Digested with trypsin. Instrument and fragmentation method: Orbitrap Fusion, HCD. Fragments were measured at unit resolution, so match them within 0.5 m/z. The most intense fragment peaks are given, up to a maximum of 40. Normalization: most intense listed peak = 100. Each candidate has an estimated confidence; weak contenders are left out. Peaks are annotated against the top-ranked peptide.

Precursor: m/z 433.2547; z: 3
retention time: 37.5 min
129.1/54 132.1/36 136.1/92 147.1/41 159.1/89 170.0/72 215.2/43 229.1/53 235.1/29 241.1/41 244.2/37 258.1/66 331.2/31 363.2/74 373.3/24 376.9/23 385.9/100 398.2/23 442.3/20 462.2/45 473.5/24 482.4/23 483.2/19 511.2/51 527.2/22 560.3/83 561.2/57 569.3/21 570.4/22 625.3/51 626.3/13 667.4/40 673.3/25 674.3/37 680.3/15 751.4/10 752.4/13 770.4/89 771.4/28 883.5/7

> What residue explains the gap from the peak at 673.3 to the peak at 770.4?
Peak-to-peak difference 97.1; matches proline (P), residue mass 97.1.

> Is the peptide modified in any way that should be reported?
No modification to report.

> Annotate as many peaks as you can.
147.1 is y1 | 244.2 is y2 | 331.2 is y3 | 560.3 is y5 | 673.3 is y6 | 770.4 is y7 | 385.9 is y7++ | 883.5 is y8 | 442.3 is y8++ | 625.3 is b5 | 129.1 is y1-H2O | 752.4 is y7-H2O | 376.9 is y7-H2O++ | 398.2 is b3-NH3 | 258.1 is a2 | 159.1 is immonium W | 626.3 is b5 13C | 771.4 is y7 13C

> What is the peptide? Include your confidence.
WVELPITKSPK
Certainty: 0.99
Lower-ranked matches: n/a

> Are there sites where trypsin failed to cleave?
1 altogether: after K8.

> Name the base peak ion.
The ion observed at m/z 385.9 is y7++. It represents the last 7 residues (PITKSPK), charge 2+.

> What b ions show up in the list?
b5.

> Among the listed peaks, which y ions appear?
y1, y2, y3, y5, y6, y7 and y8.